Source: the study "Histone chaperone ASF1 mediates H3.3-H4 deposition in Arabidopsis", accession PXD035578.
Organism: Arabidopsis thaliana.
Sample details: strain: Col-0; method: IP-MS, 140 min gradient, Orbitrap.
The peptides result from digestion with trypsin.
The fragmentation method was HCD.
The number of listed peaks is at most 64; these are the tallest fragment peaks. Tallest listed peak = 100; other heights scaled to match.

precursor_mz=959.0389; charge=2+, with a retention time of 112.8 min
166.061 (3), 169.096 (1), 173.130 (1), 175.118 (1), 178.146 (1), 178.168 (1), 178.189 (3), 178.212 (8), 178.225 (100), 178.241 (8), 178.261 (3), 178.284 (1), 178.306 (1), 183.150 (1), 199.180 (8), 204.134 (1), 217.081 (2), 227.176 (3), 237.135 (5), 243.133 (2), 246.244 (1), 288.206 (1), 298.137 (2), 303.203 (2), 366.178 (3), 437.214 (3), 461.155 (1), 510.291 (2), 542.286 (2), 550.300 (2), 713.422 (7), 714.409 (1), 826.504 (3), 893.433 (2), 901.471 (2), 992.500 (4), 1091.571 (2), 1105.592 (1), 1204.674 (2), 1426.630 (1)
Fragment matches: y2 = 204.134 | y3 = 303.203 | y7 = 713.422 | y8 = 826.504 | b2 = 237.135 | b3 = 366.178 | b4 = 437.214 | b5 = 550.300 | b8 = 893.433 | b9 = 992.500 | b10 = 1091.571 | b11 = 1204.674
Suggested sequence: VHEAILDDVVLPAEIVGK (prob. 99%)
PTMs: none | Theoretical neutral mass: 1916.0619 Da | Share of listed intensity explained: 18% | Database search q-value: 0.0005 | Protein match: Small ribosomal subunit protein eS7z (RPS7A, Q9C514) | Position in protein: 122-139 | Protein's organism: Arabidopsis thaliana | Observed mass: 1916.063 Da | Termini: one end was not made by the enzyme